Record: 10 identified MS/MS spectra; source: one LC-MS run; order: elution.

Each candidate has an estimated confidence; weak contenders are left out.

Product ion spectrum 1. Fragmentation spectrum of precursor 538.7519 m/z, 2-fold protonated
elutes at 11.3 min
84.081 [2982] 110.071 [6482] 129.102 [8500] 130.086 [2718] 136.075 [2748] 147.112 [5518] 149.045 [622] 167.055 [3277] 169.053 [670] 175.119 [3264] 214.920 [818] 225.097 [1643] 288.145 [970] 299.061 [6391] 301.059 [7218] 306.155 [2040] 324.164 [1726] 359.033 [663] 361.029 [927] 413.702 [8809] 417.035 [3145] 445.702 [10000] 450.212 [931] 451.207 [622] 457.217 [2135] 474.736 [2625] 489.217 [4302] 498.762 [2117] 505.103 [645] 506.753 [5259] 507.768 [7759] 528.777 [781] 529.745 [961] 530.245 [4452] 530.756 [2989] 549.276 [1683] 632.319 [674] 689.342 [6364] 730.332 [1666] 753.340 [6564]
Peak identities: 110.071 = immonium H, 175.119 = y1, 306.155 = b3-H2O, 324.164 = b3, 413.702 = y8-CH4SO^2+, 445.702 = y8^2+, 450.212 = y4, 457.217 = y9-CH4SO^2+, 489.217 = y9^2+, 506.753 = precursor-CH4SO^2+, 529.745 = precursor-H2O^2+, 530.245 = precursor-NH3^2+, 549.276 = y5, 632.319 = y6-CH4SO, 689.342 = y7-CH4SO, 753.340 = y7
Putative peptide: VSHGM[Oxidation]VGMSR, probability 0.99
Modified residues: oxidation on M5
Chemical formula: C42H73N15O14S2

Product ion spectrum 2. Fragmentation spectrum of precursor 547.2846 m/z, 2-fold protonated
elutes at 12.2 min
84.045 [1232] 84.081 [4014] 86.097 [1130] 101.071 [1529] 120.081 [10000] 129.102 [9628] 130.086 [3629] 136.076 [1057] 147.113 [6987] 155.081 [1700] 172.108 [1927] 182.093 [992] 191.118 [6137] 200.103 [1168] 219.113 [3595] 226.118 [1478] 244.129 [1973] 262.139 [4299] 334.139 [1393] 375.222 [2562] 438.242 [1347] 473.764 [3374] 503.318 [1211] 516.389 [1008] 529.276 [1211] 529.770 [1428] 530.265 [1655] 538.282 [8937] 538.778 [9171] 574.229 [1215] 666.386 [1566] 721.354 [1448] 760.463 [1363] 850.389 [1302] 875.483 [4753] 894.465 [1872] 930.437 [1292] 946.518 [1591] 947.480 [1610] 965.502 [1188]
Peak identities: 84.045 = immonium Q-NH3, 84.081 = immonium K-NH3, 86.097 = immonium L/I, 101.071 = a1, 129.102 = y1-H2O, 130.086 = y1-NH3, 136.076 = immonium Y, 147.113 = y1, 172.108 = a2, 182.093 = b2-H2O, 200.103 = b2, 244.129 = y2-H2O, 262.139 = y2, 375.222 = y3, 503.318 = y4, 538.282 = precursor-H2O^2+, 538.778 = precursor-NH3^2+, 574.229 = b5-NH3, 666.386 = y5, 894.465 = y7, 930.437 = b8-NH3, 965.502 = y8
Putative peptide: QANNYKIDK, probability 0.99
Modified residues: none
Chemical formula: C47H76N14O16
Taxon: Nasonia vitripennis
Likely co-fragmented peptide: FADEDKKLK (2+), giving 219.113 = b2, 334.139 = b3, 516.389 = y4, 875.483 = y7, 946.518 = y8, 947.480 = b8

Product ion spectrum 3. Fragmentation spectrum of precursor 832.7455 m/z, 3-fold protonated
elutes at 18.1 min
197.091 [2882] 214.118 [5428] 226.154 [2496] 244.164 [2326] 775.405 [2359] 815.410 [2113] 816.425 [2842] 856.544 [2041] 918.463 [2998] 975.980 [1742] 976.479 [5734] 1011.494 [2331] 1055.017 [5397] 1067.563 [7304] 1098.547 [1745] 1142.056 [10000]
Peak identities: 197.091 = b2-NH3, 214.118 = b2, 226.154 = y2-H2O, 244.164 = y2, 775.405 = y14^2+, 918.463 = y18^2+, 975.980 = y19^2+, 1011.494 = y20^2+, 1055.017 = y21^2+, 1067.563 = y10, 1098.547 = y22^2+, 1142.056 = y23^2+
Putative peptide: VNSSSADGASAPEKQPEAEATPKPK, probability 0.90
Modified residues: none
Chemical formula: C104H170N30O41
Taxon: Nasonia vitripennis

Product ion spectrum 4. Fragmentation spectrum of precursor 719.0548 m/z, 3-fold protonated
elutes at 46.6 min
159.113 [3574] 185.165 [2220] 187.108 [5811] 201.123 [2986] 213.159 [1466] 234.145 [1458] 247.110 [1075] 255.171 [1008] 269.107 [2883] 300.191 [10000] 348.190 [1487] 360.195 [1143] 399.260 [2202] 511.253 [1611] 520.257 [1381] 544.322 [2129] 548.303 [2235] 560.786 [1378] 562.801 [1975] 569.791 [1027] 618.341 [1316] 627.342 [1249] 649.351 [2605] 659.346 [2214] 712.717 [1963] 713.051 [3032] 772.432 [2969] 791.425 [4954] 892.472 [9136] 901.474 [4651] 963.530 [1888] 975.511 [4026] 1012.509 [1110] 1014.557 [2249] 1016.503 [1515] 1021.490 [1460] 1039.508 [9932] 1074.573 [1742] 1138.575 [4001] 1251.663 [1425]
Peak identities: 201.123 = a2, 544.322 = y4, 618.341 = b10-H2O^2+, 627.342 = b10^2+, 659.346 = y5, 712.717 = precursor-H2O^3+, 713.051 = precursor-NH3^3+, 772.432 = y6, 901.474 = y7, 963.530 = y15^2+, 1012.509 = b8, 1014.557 = y8
Putative peptide: EVEQLRQEKLEIDQQLR as its M+1 isotope, probability 0.90
Modified residues: none
Chemical formula: C91H156N28O32
Likely co-fragmented peptide: SVLVM[Oxidation]TAATSLNSK (2+), giving 187.108 = b2, 234.145 = y2, 300.191 = b3, 348.190 = y3, 399.260 = b4, 548.303 = y5, 649.351 = y6, 791.425 = y8, 892.472 = y9, 1039.508 = y10, 1138.575 = y11, 1251.663 = y12

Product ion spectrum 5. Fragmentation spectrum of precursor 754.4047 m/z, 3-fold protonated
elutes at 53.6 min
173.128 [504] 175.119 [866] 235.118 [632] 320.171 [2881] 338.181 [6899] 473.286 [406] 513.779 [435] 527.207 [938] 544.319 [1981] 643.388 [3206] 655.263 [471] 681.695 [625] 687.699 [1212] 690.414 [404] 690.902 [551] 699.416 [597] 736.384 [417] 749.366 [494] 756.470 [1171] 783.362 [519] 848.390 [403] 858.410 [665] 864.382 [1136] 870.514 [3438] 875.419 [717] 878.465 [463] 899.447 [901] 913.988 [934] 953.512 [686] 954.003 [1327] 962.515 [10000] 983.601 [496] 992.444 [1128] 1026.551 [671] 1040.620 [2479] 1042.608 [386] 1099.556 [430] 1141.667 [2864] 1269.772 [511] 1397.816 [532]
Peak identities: 173.128 = a2, 175.119 = y1, 235.118 = int HP, 320.171 = b3-H2O, 338.181 = b3, 473.286 = y4, 527.207 = int PANED, 544.319 = y5, 643.388 = y6, 655.263 = int PANEDQ, 687.699 = y19^3+, 690.414 = y13-H2O^2+, 690.902 = y13-NH3^2+, 699.416 = y13^2+, 756.470 = y7, 864.382 = b8, 870.514 = y8, 878.465 = y16^2+, 913.988 = y17^2+, 953.512 = y18-H2O^2+, 954.003 = y18-NH3^2+, 962.515 = y18^2+, 983.601 = y9, 992.444 = b9, 1040.620 = y10, 1141.667 = y11, 1269.772 = y12, 1397.816 = y13
Putative peptide: SLHPANEDQKTGINIVANALR, probability 0.99
Modified residues: none
Chemical formula: C96H161N31O32
Taxon: Nasonia vitripennis

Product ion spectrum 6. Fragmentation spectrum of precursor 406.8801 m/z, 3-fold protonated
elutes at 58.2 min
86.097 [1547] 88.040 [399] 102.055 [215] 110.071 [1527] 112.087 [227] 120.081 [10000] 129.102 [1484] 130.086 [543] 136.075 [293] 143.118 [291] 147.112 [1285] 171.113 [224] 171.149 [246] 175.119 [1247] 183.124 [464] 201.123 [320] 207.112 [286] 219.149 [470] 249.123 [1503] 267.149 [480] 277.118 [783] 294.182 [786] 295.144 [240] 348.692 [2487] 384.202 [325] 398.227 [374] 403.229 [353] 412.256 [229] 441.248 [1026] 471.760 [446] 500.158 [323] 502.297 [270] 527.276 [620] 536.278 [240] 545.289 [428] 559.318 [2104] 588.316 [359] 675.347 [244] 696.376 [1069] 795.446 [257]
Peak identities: 86.097 = immonium L/I, 88.040 = immonium D, 102.055 = immonium E, 110.071 = immonium H, 112.087 = immonium R-NH3, 120.081 = immonium F, 175.119 = y1, 249.123 = a2, 277.118 = b2, 348.692 = y6^2+, 384.202 = int FVH, 398.227 = y7^2+, 403.229 = y3, 471.760 = y8^2+, 502.297 = y4, 527.276 = y9-H2O^2+, 536.278 = y9^2+, 559.318 = y5, 696.376 = y6, 795.446 = y7
Putative peptide: FEFVHGVLDR, probability 0.99
Modified residues: none
Chemical formula: C57H83N15O15
Taxon: Nasonia vitripennis

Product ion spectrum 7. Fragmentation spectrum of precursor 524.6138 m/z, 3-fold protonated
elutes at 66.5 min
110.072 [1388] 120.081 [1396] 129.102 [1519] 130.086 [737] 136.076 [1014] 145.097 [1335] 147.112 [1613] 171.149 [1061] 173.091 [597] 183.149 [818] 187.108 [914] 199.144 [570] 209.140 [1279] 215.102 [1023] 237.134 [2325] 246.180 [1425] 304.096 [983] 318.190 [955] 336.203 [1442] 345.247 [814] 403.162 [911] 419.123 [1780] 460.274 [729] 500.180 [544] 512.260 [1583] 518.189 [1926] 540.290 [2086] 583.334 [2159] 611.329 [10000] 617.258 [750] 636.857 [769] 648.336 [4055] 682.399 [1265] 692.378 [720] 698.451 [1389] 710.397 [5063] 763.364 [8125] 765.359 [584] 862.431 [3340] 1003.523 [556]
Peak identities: 110.072 = immonium H, 120.081 = immonium F, 129.102 = y1-H2O, 130.086 = y1-NH3, 147.112 = y1, 171.149 = int VV-CO, 187.108 = int VD-CO, 199.144 = int VV, 209.140 = a2, 215.102 = int VD, 237.134 = b2, 246.180 = y2, 304.096 = int DGM, 318.190 = b3-H2O, 336.203 = b3, 345.247 = y3, 403.162 = int VDGM, 419.123 = int DGMD, 460.274 = y4, 540.290 = b5, 583.334 = a6, 611.329 = b6, 648.336 = y6, 682.399 = a7, 710.397 = b7, 763.364 = y7, 862.431 = y8
Putative peptide: HVVFGAVVDGMDVVK, probability 0.99
Modified residues: none
Chemical formula: C71H114N18O20S
Taxon: Nasonia vitripennis

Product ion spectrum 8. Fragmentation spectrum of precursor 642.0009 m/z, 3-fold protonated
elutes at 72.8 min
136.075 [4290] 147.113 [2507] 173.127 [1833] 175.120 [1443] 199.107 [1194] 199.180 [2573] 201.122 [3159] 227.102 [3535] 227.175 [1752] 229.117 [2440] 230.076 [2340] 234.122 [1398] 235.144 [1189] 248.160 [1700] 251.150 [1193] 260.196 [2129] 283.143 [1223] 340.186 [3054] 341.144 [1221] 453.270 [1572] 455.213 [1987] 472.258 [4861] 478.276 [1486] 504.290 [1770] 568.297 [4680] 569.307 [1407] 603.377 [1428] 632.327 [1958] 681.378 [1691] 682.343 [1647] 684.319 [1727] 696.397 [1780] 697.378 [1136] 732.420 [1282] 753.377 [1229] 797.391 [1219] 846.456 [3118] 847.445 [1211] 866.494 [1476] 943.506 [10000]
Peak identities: 147.113 = y1, 199.107 = int PE-CO, 199.180 = int LI-CO, 201.122 = a2, 227.102 = int PE, 227.175 = int LI, 229.117 = b2, 230.076 = int DN, 260.196 = y2, 340.186 = int PEL, 341.144 = int PNE, 453.270 = int PELI, 455.213 = b4, 472.258 = y8^2+, 568.297 = b5, 603.377 = y5, 681.378 = b6, 682.343 = int PELIDN, 684.319 = int PNETIE, 732.420 = y6, 846.456 = y7, 943.506 = y8
Putative peptide: IDPELIDNAPNETIEIK, probability 0.99
Modified residues: none
Chemical formula: C84H138N20O31
Taxon: Nasonia vitripennis

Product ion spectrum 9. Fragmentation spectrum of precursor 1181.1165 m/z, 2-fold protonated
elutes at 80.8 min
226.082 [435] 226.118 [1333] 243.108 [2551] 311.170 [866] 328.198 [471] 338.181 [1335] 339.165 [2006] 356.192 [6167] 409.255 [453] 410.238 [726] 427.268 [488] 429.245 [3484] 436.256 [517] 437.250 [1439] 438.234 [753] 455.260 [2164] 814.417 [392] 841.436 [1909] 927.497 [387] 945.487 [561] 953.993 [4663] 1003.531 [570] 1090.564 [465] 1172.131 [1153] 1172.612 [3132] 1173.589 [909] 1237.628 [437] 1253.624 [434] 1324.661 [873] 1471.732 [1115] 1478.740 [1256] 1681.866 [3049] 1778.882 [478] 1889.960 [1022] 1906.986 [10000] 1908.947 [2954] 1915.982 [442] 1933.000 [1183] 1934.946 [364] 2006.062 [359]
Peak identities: 226.082 = b2-NH3, 226.118 = int PQ, 243.108 = b2, 328.198 = a3, 338.181 = b3-H2O, 339.165 = b3-NH3, 356.192 = b3, 427.268 = a4, 429.245 = y4, 436.256 = int PQPI, 437.250 = b4-H2O, 438.234 = b4-NH3, 455.260 = b4, 814.417 = y7, 841.436 = y14^2+, 927.497 = y8, 945.487 = y16-NH3^2+, 953.993 = y16^2+, 1003.531 = y17^2+, 1090.564 = y9, 1172.612 = precursor-NH3^2+, 1237.628 = y10, 1324.661 = y11, 1471.732 = y12, 1681.866 = y14, 1889.960 = y16-NH3, 1906.986 = y16, 1915.982 = b16-NH3, 1933.000 = b16, 2006.062 = y17
Putative peptide: QNLVPQPIFSFYLNRDPNAK, probability 0.99
Modified residues: none
Chemical formula: C109H165N29O30
Taxon: Nasonia vitripennis

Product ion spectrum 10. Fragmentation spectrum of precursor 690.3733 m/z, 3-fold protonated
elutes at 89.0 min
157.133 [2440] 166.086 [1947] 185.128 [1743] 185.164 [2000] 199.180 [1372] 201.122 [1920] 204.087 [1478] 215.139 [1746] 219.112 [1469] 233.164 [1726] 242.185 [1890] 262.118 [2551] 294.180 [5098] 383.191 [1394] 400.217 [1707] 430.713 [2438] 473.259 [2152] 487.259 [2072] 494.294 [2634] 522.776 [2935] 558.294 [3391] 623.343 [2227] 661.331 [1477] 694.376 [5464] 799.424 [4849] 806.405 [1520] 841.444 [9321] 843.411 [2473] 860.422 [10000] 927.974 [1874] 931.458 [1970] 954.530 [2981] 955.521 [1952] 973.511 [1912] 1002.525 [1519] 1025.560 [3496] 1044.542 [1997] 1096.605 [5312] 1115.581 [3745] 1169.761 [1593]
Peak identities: 157.133 = int AI-CO, 166.086 = y1, 185.128 = int AI, 201.122 = int SL, 219.112 = int FA, 242.185 = int LK, 262.118 = b2, 294.180 = y2, 400.217 = int GDKV, 430.713 = b8^2+, 487.259 = b9^2+, 494.294 = y4, 522.776 = b10^2+, 558.294 = b11^2+, 623.343 = y5, 661.331 = b6, 694.376 = y6, 841.444 = y7, 843.411 = b8-NH3, 860.422 = b8, 954.530 = y8, 973.511 = b9, 1025.560 = y9, 1044.542 = b10, 1096.605 = y10, 1115.581 = b11
Putative peptide: FNGDKVQAIAALFAESLKF, probability 0.99
Modified residues: none
Chemical formula: C97H149N23O27

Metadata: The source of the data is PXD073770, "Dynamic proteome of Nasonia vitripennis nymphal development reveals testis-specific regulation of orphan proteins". Species: Nasonia vitripennis. Enzyme used for proteolysis: trypsin. The instrument in this experiment was Q Exactive HF.